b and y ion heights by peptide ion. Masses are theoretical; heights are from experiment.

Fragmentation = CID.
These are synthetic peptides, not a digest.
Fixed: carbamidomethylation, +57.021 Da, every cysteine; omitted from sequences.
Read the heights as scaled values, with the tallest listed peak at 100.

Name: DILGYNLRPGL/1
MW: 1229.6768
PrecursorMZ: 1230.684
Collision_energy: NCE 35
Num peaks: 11
555.361 2 y5
669.404 1 y6
676.330 1 b6
789.414 4 b7
832.468 2 y7
889.489 3 y8
945.515 23 b8
1002.573 10 y9
1042.568 1 b9
1099.589 3 b10
1115.657 100 y10

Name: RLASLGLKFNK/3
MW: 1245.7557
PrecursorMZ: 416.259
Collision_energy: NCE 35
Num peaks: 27
147.113 17 y1
171.118 5 b3^2+
214.634 12 b4^2+
261.156 7 y2
268.663 9 y4^2+
270.192 4 b2
271.176 4 b5^2+
299.687 9 b6^2+
325.205 13 y5^2+
341.230 15 b3
353.716 44 y6^2+
356.229 2 b7^2+
408.224 55 y3
410.258 100 y7^2+
428.262 91 b4
453.774 2 y8^2+
489.293 6 y9^2+
493.811 26 b9^2+
536.319 94 y4
541.346 39 b5
545.835 9 y10^2+
550.832 76 b10^2+
598.367 70 b6
649.403 9 y5
706.425 33 y6
711.451 55 b7
839.546 7 b8

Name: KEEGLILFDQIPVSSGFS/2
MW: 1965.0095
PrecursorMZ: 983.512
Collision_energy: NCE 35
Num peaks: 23
397.172 1 y4
444.209 2 b4
484.204 6 y5
557.293 5 b5
670.377 19 b6
680.325 82 y7
783.461 18 b7
785.430 2 b14^2+
793.409 9 y8
828.946 2 b15^2+
857.457 4 b16^2+
921.468 7 y9
930.529 36 b8
1036.495 11 y10
1045.556 7 b9
1173.615 9 b10
1183.563 13 y11
1286.699 100 b11
1296.647 17 y12
1409.731 4 y13
1482.820 16 b13
1522.815 2 y14
1569.852 4 b14

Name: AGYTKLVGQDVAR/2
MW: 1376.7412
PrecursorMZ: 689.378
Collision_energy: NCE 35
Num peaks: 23
246.156 2 y2
292.129 3 b3
345.224 15 y3
393.177 12 b4
460.251 7 y4
493.293 12 y9^2+
521.272 8 b5
543.817 12 y10^2+
588.310 9 y5
625.349 6 y11^2+
634.356 32 b6
645.331 100 y6
653.859 5 y12^2+
733.424 37 b7
744.400 84 y7
790.446 6 b8
857.484 93 y8
918.504 4 b9
985.579 18 y9
1033.531 14 b10
1086.627 5 y10
1132.600 3 b11
1203.637 3 b12

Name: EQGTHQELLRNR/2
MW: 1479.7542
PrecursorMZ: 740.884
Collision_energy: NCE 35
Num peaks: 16
289.162 5 y2
533.299 5 y8^2+
553.237 5 b5
558.347 3 y4
583.823 5 y9^2+
612.334 21 y10^2+
653.829 8 b11^2+
671.431 16 y5
676.363 100 y11^2+
681.295 5 b6
800.474 3 y6
810.338 8 b7
928.532 3 y7
1036.506 3 b9
1192.607 5 b10
1306.650 16 b11

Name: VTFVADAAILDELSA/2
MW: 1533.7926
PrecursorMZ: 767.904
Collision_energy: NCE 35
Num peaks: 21
290.171 3 y3
348.192 2 b3
419.214 7 y4
447.260 7 b4
518.297 7 b5
534.241 25 y5
633.324 9 b6
647.325 100 y6
704.361 17 b7
760.409 6 y7
775.398 10 b8
831.446 18 y8
888.483 94 b9
902.483 10 y9
1001.567 54 b10
1017.510 16 y10
1088.547 13 y11
1116.594 10 b11
1187.615 5 y12
1245.636 13 b12
1358.720 18 b13

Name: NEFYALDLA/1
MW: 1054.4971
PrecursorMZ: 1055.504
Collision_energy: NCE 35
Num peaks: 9
391.161 4 b3
502.287 1 y5
554.225 6 b4
625.262 9 b5
665.350 9 y6
738.346 22 b6
812.419 4 y7
853.373 44 b7
966.457 100 b8

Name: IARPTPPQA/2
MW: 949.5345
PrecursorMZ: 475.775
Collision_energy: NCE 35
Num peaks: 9
315.166 3 y3
318.695 3 b6^2+
341.230 15 b3
367.221 8 b7^2+
412.219 24 y4
431.251 100 b8^2+
539.330 25 b5
610.320 11 y6
766.421 3 y7

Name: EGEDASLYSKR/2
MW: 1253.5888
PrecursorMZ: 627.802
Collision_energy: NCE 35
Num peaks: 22
303.214 5 y2
316.114 4 b3
333.700 2 y5^2+
377.216 3 y6^2+
390.246 40 y3
412.735 100 y7^2+
431.141 9 b4
470.248 37 y8^2+
502.178 8 b5
534.770 24 y9^2+
553.309 83 y4
563.280 73 y10^2+
589.210 3 b6
666.393 54 y5
702.294 3 b7
753.425 82 y6
824.462 64 y7
865.357 4 b8
939.489 29 y8
952.389 2 b9
1068.532 3 y9
1080.484 3 b10

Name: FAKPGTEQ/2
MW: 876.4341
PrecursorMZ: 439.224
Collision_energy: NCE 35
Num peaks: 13
147.076 12 y1
219.113 30 b2
222.634 1 b4^2+
276.119 4 y2
330.172 2 y6^2+
347.208 24 b3
366.190 5 b7^2+
377.167 2 y3
531.241 100 y5
602.330 8 b6
659.336 78 y6
730.373 14 y7
731.372 42 b7

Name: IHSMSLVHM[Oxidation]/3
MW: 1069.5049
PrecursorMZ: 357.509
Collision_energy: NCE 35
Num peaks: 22
152.060 1 y2^2+
166.053 11 y1
201.594 13 y3^2+
235.115 3 b4^2+
251.150 1 b2
258.136 23 y4^2+
278.631 49 b5^2+
301.652 20 y5^2+
303.112 12 y2
335.173 39 b6^2+
338.182 3 b3
384.707 4 b7^2+
402.181 100 y3
410.688 2 y7^2+
453.237 7 b8^2+
469.223 12 b4
479.218 16 y8^2+
515.265 24 y4
556.255 17 b5
602.297 16 y5
669.339 5 b6
768.407 7 b7